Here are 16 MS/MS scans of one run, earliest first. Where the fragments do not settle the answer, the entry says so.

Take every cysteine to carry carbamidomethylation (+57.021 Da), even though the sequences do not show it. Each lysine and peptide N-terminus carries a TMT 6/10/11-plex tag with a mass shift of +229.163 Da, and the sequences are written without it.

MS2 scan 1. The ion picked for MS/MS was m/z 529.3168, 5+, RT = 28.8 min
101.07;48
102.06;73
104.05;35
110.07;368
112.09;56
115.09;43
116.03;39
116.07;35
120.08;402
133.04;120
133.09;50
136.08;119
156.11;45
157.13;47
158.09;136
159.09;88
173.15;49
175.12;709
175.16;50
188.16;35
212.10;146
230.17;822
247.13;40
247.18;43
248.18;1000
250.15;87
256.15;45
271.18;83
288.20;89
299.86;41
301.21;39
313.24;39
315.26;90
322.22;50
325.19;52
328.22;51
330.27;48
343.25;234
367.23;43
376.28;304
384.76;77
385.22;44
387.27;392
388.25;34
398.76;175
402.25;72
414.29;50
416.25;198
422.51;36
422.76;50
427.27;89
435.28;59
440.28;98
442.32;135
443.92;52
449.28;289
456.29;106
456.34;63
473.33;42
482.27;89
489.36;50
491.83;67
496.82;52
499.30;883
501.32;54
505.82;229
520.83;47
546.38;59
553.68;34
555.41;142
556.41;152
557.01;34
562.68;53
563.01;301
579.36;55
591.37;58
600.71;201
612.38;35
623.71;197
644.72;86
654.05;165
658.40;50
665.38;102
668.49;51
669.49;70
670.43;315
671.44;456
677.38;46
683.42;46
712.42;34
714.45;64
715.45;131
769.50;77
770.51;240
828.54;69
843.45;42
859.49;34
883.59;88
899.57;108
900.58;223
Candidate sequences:
#1 LLQAVENGDAEKVASLLGK [0.40]
Precursor neutral mass: 2641.548 Da
Assigned peaks:
mz,ion
376.28,y1
546.38,y3
343.25,b1
456.34,b2
899.57,y7-NH3
315.26,a1
556.41,a3
101.07,immonium Q
102.06,immonium E
230.17,whole tag

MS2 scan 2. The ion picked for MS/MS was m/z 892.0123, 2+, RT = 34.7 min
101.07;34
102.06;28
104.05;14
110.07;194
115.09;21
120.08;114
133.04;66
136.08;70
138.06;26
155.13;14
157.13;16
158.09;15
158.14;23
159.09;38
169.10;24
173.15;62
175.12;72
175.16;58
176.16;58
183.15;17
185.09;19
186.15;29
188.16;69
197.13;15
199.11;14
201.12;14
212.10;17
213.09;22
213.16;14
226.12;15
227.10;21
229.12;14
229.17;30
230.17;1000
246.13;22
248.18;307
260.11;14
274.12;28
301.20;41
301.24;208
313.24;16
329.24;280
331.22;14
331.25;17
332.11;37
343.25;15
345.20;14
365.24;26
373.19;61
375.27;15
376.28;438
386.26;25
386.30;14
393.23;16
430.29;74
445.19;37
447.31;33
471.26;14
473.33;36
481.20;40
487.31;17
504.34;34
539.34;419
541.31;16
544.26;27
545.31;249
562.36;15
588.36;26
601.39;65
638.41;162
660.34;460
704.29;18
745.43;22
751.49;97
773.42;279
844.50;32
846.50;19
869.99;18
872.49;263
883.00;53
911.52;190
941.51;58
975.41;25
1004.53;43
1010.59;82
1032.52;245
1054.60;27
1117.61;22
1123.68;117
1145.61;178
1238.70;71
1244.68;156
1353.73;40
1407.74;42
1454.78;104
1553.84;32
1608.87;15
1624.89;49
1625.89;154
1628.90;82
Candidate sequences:
#1 VTDDLVCLVYK [0.99]
Mods: only the fixed ones
Intensity explained: 70%
Precursor neutral mass: 1782.010 Da
Assigned peaks:
mz,ion
376.28,y1
539.34,y2
638.41,y3
751.49,y4
911.52,y5
1010.59,y6
1123.68,y7
1238.70,y8
1353.73,y9
1454.78,y10
329.24,b1
430.29,b2
545.31,b3
660.34,b4
773.42,b5
872.49,b6
1032.52,b7
1145.61,b8
1244.68,b9
1407.74,b10
301.24,a1
745.43,a5
844.50,a6
1004.53,a7
1117.61,a8
883.00,p-H2O^2+
201.12,internal DL-CO
213.16,internal LV
229.12,internal DL
246.13,internal CL-CO
260.11,internal VC
274.12,internal CL
332.11,internal TDD
373.19,internal LVC
445.19,internal TDDL
133.04,immonium C(cam)
136.08,immonium Y
230.17,whole tag

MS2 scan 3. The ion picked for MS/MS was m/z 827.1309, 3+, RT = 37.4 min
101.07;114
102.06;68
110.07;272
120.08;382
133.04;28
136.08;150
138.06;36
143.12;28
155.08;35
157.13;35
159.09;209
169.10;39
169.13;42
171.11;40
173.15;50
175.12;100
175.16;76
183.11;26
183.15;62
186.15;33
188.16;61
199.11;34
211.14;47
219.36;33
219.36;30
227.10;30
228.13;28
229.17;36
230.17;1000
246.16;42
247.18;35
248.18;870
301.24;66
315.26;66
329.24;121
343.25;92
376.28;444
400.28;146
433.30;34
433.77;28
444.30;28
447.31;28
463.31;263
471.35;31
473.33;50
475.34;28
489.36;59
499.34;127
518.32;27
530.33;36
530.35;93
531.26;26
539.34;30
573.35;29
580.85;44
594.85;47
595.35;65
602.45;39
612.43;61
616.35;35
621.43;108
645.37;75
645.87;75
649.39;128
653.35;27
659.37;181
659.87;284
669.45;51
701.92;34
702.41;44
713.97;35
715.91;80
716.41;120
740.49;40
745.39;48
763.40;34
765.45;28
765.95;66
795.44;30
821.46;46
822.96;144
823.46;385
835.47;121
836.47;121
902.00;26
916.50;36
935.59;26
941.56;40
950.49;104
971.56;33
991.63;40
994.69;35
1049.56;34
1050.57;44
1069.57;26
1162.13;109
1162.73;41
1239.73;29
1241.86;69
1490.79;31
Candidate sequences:
#1 LTEKEEEIVDWWSK [0.99]
Mods: only the fixed ones
Intensity explained: 42%
Precursor neutral mass: 2478.371 Da
Assigned peaks:
mz,ion
376.28,y1
463.31,y2
649.39,y3
835.47,y4
950.49,y5
1049.56,y6
343.25,b1
444.30,b2
573.35,b3
530.33,b5^2+
594.85,b6^2+
659.37,b7^2+
715.91,b8^2+
765.45,b9^2+
822.96,b10^2+
315.26,a1
821.46,p-NH3^3+
616.35,internal EKE
745.39,internal EKEE
102.06,immonium E
159.09,immonium W
230.17,whole tag
595.35,b6^2+ isotope
659.87,b7^2+ isotope
716.41,b8^2+ isotope
836.47,y4 isotope
1050.57,y6 isotope

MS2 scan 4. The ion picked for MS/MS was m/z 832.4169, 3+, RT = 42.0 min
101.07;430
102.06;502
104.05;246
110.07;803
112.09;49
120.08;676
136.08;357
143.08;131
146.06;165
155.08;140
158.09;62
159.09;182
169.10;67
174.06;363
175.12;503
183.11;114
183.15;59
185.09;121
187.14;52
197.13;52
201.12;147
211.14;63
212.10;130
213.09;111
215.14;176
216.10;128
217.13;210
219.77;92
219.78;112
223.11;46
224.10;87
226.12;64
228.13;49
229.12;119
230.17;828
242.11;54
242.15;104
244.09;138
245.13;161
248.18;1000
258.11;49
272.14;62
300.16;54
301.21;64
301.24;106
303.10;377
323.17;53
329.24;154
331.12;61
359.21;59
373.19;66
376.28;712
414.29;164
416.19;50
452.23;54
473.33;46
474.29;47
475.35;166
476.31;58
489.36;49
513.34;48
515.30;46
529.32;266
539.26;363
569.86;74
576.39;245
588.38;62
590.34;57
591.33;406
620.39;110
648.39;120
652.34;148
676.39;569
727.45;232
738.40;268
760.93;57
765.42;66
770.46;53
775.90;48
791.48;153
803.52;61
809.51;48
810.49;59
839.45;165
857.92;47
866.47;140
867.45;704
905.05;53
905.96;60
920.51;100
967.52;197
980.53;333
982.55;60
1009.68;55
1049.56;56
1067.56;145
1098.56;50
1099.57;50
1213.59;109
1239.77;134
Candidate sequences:
#1 VFDFELSSQDMTTLLSYNR [0.99]
Mods: only the fixed ones
Intensity explained: 42%
Precursor neutral mass: 2494.229 Da
Assigned peaks:
mz,ion
175.12,y1
452.23,y3
539.26,y4
652.34,y5
765.42,y6
866.47,y7
967.52,y8
1098.56,y9
1213.59,y10
329.24,b1
476.31,b2
591.33,b3
738.40,b4
867.45,b5
980.53,b6
1067.56,b7
158.09,y1-NH3
272.14,y2-NH3
301.24,a1
839.45,a5
331.12,internal SQD
101.07,immonium Q
102.06,immonium E
104.05,immonium M
112.09,immonium R-NH3
120.08,immonium F
136.08,immonium Y
230.17,whole tag
1099.57,y9 isotope
Looks chimeric with: EAVFPFQPGSVAEVCITFDQANLTVK, charge 4, m/z 832.19; its peaks: y1 376.28, y2 475.35, b3 529.32, y3 576.39, b4 676.39, y5 803.52, b6 920.51

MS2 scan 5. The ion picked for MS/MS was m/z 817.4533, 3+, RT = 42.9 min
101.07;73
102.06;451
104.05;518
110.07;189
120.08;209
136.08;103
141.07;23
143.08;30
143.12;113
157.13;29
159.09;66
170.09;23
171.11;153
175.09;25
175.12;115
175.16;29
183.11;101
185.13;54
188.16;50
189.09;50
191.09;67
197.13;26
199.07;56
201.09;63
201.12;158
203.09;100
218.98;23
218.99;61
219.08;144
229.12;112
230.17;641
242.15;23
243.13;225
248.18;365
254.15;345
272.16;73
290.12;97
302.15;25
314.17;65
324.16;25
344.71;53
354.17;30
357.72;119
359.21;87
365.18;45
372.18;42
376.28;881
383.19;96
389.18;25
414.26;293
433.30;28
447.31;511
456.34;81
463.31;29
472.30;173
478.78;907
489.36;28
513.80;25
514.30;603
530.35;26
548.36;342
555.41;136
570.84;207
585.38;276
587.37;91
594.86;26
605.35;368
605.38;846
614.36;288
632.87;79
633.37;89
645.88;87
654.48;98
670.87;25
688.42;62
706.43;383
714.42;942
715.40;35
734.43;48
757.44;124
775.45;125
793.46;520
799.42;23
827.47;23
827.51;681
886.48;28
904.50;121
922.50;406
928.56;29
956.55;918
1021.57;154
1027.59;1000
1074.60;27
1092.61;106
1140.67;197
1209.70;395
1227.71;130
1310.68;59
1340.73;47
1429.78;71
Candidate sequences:
#1 ELLELEALSMAVESTGTAK [0.99]
Mods: only the fixed ones
Intensity explained: 71%
Precursor neutral mass: 2449.338 Da
Assigned peaks:
mz,ion
376.28,y1
447.31,y2
548.36,y3
605.38,y4
706.43,y5
793.46,y6
922.50,y7
1021.57,y8
1092.61,y9
1310.68,y11
359.21,b1
472.30,b2
585.38,b3
714.42,b4
827.51,b5
956.55,b6
1027.59,b7
1140.67,b8
1227.71,b9
1429.78,b11
530.35,y3-H2O
587.37,y4-H2O
688.42,y5-H2O
344.71,y5-H2O^2+
775.45,y6-H2O
904.50,y7-H2O
1074.60,y9-H2O
1209.70,b9-H2O
1340.73,b10-H2O
928.56,a6
143.12,internal AV-CO
157.13,internal AL-CO
171.11,internal AV
175.09,internal MA-CO
183.11,internal LS-H2O
185.13,internal AL
189.09,internal ST
191.09,internal SM-CO
201.09,internal EA
201.12,internal LS
203.09,internal MA
219.08,internal SM
229.12,internal VE
243.13,internal LE
254.15,internal ALS-H2O
272.16,internal ALS
290.12,internal SMA
302.15,internal MAV
314.17,internal LEA
354.17,internal ELE-H2O
372.18,internal ELE
389.18,internal SMAV
102.06,immonium E
104.05,immonium M
230.17,whole tag

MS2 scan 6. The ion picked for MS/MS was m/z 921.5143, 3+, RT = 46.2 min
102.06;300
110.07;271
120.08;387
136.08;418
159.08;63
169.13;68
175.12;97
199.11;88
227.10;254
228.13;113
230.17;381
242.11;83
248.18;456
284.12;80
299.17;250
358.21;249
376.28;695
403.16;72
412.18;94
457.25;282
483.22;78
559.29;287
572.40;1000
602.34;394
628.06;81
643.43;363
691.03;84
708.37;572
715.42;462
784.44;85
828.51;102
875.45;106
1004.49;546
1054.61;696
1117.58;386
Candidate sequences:
#1 WWILEPY(+79.97)PTPVPKGKSP [0.40]
#2 WWILEPYPTPVPKGKS(+79.97)P [0.40]
#3 WWILEPYPT(+79.97)PVPKGKSP [0.10]
Positional isomers that this scan does not fully resolve.
Precursor neutral mass: 2761.521 Da
Assigned peaks for the leading candidate:
mz,ion
602.34,b2
715.42,b3
828.51,b4
1054.61,b6
102.06,immonium E
136.08,immonium Y
230.17,whole tag

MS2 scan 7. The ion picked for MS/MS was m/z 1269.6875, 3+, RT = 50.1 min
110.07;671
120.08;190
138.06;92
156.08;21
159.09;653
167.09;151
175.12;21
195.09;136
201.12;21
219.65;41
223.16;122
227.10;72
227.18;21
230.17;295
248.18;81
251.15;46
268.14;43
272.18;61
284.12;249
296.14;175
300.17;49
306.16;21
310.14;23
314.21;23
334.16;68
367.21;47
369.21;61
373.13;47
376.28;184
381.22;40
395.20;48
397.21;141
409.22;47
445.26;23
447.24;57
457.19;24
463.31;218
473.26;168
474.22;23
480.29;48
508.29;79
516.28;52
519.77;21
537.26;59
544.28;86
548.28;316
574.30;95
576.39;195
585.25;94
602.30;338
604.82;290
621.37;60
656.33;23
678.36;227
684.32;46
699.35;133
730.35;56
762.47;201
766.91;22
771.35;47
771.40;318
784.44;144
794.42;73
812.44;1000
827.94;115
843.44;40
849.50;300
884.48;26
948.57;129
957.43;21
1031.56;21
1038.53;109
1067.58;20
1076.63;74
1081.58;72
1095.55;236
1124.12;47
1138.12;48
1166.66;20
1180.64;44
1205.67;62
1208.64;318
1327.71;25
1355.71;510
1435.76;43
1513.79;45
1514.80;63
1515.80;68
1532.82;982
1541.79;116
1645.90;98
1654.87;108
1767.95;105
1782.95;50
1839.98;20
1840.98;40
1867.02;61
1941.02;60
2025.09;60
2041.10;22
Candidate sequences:
#1 GGEEPLPEGLFWLLVTGHIPTEEQVSWLSK [0.99]
Mods: only the fixed ones
Intensity explained: 81%
Precursor neutral mass: 3806.041 Da
Assigned peaks:
mz,ion
376.28,y1
463.31,y2
576.39,y3
762.47,y4
849.50,y5
948.57,y6
1076.63,y7
1205.67,y8
1435.76,y10
1532.82,y11
766.91,y11^2+
1645.90,y12
1782.95,y13
1839.98,y14
1941.02,y15
473.26,b3
602.30,b4
699.35,b5
812.44,b6
1038.53,b8
1095.55,b9
1208.64,b10
1355.71,b11
1541.79,b12
1654.87,b13
1767.95,b14
1867.02,b15
2025.09,b17
1081.58,b18^2+
1138.12,b19^2+
223.16,y2-H2O^2+
1514.80,y11-H2O
1515.80,y11-NH3
794.42,b6-H2O
445.26,a3
574.30,a4
784.44,a6
1180.64,a10
1327.71,a11
1513.79,a12
167.09,internal GH-CO
195.09,internal GH
201.12,internal VT
227.10,internal EP
227.18,internal LL
251.15,internal HI
272.18,internal WL-CO
284.12,internal PEG
296.14,internal TGH
300.17,internal WL
306.16,internal FW-CO
314.21,internal LVT
334.16,internal FW
395.20,internal VTGH
397.21,internal LPEG
409.22,internal TGHI
447.24,internal LFW
457.19,internal PTEE
544.28,internal PEGLF
585.25,internal PTEEQ
684.32,internal PTEEQV
730.35,internal PEGLFW
110.07,immonium H
120.08,immonium F
159.09,immonium W
230.17,whole tag
1840.98,y14 isotope

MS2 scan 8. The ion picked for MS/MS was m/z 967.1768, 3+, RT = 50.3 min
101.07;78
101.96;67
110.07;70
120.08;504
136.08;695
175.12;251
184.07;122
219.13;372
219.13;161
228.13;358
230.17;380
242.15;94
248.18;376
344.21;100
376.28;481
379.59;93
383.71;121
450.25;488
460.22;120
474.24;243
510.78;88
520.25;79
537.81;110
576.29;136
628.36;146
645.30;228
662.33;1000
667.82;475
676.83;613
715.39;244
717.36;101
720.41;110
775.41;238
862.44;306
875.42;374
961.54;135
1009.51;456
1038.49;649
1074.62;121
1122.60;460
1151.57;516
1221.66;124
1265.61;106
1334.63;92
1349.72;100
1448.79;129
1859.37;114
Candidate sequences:
#1 NLGNSCYLNSVVQVLFSIPDFQR [0.99]
Mods: only the fixed ones
Intensity explained: 65%
Precursor neutral mass: 2898.509 Da
Assigned peaks:
mz,ion
175.12,y1
450.25,y3
662.33,y5
775.41,y6
862.44,y7
1009.51,y8
1122.60,y9
1221.66,y10
1349.72,y11
1448.79,y12
344.21,b1
628.36,b4
715.39,b5
875.42,b6
1038.49,b7
1151.57,b8
1265.61,b9
645.30,y5-NH3
1334.63,b10-H2O
228.13,internal LN
101.07,immonium Q
120.08,immonium F
136.08,immonium Y
230.17,whole tag

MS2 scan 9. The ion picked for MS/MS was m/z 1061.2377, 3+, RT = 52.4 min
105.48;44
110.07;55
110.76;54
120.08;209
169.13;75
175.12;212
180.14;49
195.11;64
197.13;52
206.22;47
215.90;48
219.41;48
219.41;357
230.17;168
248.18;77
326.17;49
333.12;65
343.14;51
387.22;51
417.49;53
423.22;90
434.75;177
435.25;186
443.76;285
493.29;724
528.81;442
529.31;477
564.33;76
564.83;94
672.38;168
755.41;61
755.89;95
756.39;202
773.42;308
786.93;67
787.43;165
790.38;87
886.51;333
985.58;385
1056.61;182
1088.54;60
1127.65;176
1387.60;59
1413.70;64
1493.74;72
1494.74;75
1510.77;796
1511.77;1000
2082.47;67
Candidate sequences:
#1 EAIETIVAAMSNLVPPVELANPENQFR [0.90]
Mods: only the fixed ones
Intensity explained: 53%
Precursor neutral mass: 3180.691 Da
Assigned peaks:
mz,ion
175.12,y1
790.38,y6
1088.54,y9
1413.70,y12
1510.77,y13
755.89,y13^2+
672.38,b4
773.42,b5
886.51,b6
985.58,b7
1056.61,b8
1127.65,b9
1493.74,y13-NH3
755.41,b5-H2O
326.17,internal PVE
333.12,internal MSN
423.22,internal PPVE
120.08,immonium F
230.17,whole tag
1494.74,y13-NH3 isotope
1511.77,y13 isotope

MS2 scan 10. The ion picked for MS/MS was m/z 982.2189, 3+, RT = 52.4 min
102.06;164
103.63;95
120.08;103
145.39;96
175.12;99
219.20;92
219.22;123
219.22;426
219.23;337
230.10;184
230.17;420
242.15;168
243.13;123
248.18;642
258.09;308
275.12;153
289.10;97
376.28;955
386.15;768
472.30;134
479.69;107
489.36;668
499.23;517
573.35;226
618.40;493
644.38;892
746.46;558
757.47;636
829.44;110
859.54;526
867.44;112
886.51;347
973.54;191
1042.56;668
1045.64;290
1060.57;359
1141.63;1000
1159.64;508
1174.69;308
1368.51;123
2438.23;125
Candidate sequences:
#1 EITAIESSVPCQLLESVLQELK [0.99]
Mods: only the fixed ones
Intensity explained: 81%
Precursor neutral mass: 2943.635 Da
Assigned peaks:
mz,ion
376.28,y1
489.36,y2
618.40,y3
746.46,y4
859.54,y5
1045.64,y7
1174.69,y8
472.30,b2
573.35,b3
644.38,b4
757.47,b5
886.51,b6
973.54,b7
1060.57,b8
1159.64,b9
1042.56,b8-H2O
1141.63,b9-H2O
230.10,internal PC-CO
242.15,internal QL
243.13,internal IE
258.09,internal PC
289.10,internal CQ
386.15,internal PCQ
499.23,internal PCQL
102.06,immonium E
230.17,whole tag

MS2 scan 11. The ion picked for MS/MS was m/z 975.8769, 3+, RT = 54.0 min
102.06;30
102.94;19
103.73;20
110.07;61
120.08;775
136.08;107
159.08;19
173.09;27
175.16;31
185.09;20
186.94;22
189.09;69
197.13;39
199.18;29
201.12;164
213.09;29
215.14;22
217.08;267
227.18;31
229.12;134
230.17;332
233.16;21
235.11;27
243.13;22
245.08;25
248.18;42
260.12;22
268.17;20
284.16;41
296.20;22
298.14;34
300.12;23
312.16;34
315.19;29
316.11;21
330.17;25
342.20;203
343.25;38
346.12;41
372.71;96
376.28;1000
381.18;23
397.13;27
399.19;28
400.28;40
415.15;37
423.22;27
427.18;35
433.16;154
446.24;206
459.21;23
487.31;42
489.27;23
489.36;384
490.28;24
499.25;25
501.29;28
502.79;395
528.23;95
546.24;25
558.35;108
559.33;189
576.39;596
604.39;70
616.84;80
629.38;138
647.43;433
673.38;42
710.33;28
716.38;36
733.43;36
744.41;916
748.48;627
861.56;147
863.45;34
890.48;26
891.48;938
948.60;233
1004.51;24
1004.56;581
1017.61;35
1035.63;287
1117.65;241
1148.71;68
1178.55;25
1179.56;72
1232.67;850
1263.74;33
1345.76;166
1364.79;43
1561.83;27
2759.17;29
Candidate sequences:
#1 LGSAADFLLDISETDLSSLTASIK [0.99]
Mods: only the fixed ones
Intensity explained: 81%
Precursor neutral mass: 2924.609 Da
Assigned peaks:
mz,ion
376.28,y1
489.36,y2
576.39,y3
647.43,y4
748.48,y5
861.56,y6
948.60,y7
1035.63,y8
1148.71,y9
1263.74,y10
1364.79,y11
343.25,b1
400.28,b2
487.31,b3
558.35,b4
629.38,b5
744.41,b6
891.48,b7
1004.56,b8
1117.65,b9
1232.67,b10
1345.76,b11
1561.83,b13
1017.61,y8-H2O
159.08,internal SA
173.09,internal TA
189.09,internal SE-CO
197.13,internal LT-H2O
199.18,internal LL-CO
201.12,internal IS
215.14,internal LT
217.08,internal SE
227.18,internal LL
229.12,internal LD
260.12,internal TAS
312.16,internal ISE-H2O
330.17,internal ISE
342.20,internal LLD
346.12,internal ETD
433.16,internal SETD
459.21,internal ETDL
489.27,internal DFLL
102.06,immonium E
120.08,immonium F
230.17,whole tag
Looks chimeric with: GVDNTFADELVELSTALEHQEYITFLEDLK, charge 4, m/z 975.26; its peaks: b3 501.29, y3 604.39, b5 716.38, y4 733.43, b6 863.45, b9 1178.55

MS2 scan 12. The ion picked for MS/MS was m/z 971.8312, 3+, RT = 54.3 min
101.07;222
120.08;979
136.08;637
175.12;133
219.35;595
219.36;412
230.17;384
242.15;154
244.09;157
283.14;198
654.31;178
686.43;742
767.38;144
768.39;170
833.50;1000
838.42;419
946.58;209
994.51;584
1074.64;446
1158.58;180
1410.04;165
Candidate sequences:
#1 ILTEFLQFYEDQYGVALFNSMR [0.90]
Mods: only the fixed ones
Intensity explained: 79%
Precursor neutral mass: 2912.472 Da
Assigned peaks:
mz,ion
175.12,y1
654.31,y5
767.38,y6
838.42,y7
994.51,y9
686.43,b4
833.50,b5
946.58,b6
1074.64,b7
242.15,internal LQ
244.09,internal DQ
101.07,immonium Q
120.08,immonium F
136.08,immonium Y
230.17,whole tag

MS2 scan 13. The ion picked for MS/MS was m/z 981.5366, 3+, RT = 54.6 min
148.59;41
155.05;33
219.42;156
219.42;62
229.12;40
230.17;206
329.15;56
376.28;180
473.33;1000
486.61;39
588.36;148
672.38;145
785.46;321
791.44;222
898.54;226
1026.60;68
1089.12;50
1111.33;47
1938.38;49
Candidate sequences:
#1 ELEALIQNLDNVVEDSMLVDPK [0.90]
Mods: only the fixed ones
Intensity explained: 77%
Precursor neutral mass: 2941.588 Da
Assigned peaks:
mz,ion
376.28,y1
473.33,y2
588.36,y3
672.38,b4
785.46,b5
898.54,b6
1026.60,b7
229.12,internal LD
329.15,internal DNV
230.17,whole tag

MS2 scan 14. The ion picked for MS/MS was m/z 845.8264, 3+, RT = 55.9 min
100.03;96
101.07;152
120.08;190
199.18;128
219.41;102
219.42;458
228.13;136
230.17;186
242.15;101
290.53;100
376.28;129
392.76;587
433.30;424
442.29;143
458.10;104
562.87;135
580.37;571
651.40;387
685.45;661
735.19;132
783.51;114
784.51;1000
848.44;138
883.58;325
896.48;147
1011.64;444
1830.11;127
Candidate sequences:
#1 TLAGLVVQLLQFQEDAFGK [0.90]
Mods: only the fixed ones
Intensity explained: 65%
Precursor neutral mass: 2534.457 Da
Assigned peaks:
mz,ion
376.28,y1
433.30,y2
580.37,y3
651.40,y4
685.45,b5
784.51,b6
883.58,b7
1011.64,b8
228.13,internal VQ
242.15,internal QL
101.07,immonium Q
120.08,immonium F
230.17,whole tag

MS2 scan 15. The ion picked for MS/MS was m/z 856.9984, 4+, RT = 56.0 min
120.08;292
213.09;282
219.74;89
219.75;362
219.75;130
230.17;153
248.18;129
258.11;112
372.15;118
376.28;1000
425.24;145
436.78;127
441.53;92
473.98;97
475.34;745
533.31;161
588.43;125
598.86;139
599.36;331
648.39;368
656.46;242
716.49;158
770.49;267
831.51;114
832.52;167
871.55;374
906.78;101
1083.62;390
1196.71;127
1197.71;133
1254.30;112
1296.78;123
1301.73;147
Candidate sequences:
#1 LITVNTPDLVLFVGEALVGNEAVDQLVK [0.90]
Mods: only the fixed ones
Intensity explained: 66%
Precursor neutral mass: 3423.964 Da
Assigned peaks:
mz,ion
376.28,y1
475.34,y2
588.43,y3
716.49,y4
831.51,y5
1301.73,y10
656.46,b4
770.49,b5
871.55,b6
1083.62,b8
1196.71,b9
213.09,internal PD
258.11,internal GEA
372.15,internal GNEA
425.24,internal PDLV
120.08,immonium F
230.17,whole tag
1197.71,b9 isotope

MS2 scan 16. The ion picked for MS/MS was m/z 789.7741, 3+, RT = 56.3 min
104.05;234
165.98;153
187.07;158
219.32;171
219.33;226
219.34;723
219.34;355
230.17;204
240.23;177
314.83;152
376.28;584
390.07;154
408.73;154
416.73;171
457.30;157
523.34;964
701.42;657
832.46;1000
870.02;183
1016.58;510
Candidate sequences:
#1 VQMIMLAVGEVEDSIFK [0.90]
Mods: only the fixed ones
Intensity explained: 63%
Precursor neutral mass: 2366.300 Da
Assigned peaks:
mz,ion
376.28,y1
523.34,y2
457.30,b2
701.42,b4
832.46,b5
1016.58,b7
187.07,internal GE
104.05,immonium M
230.17,whole tag

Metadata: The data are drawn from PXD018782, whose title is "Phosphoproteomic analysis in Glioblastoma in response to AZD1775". Origin (species): Homo sapiens. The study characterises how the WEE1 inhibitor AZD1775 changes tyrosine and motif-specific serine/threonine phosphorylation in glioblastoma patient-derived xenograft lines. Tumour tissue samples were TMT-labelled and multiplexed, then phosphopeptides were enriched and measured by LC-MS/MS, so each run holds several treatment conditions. Digestion was done with trypsin. Fragmentation = HCD.